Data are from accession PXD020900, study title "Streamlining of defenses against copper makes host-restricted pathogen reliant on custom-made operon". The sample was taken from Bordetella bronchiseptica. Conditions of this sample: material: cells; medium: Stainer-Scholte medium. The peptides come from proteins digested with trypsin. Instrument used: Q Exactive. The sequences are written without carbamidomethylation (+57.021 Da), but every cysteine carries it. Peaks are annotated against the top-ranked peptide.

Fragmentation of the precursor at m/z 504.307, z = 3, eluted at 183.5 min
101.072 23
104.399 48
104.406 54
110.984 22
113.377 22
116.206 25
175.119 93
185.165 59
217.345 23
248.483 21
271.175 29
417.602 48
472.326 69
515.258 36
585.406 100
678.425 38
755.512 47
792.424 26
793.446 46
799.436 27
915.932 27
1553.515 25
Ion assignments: y1 = 175.119; y4 = 472.326; y5 = 585.406; y7 = 755.512; b4 = 515.258; y2-NH3 = 271.175; immonium Q = 101.072
Best hit: KRDDLQAVIALLR
How sure: 0.90
Modified residues: none; Chemical formula: C66H119N21O19; Intensity explained: 44%; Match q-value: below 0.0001; Order taken from the database: K1-D4, L5-Q6, A7-V8, A10-L12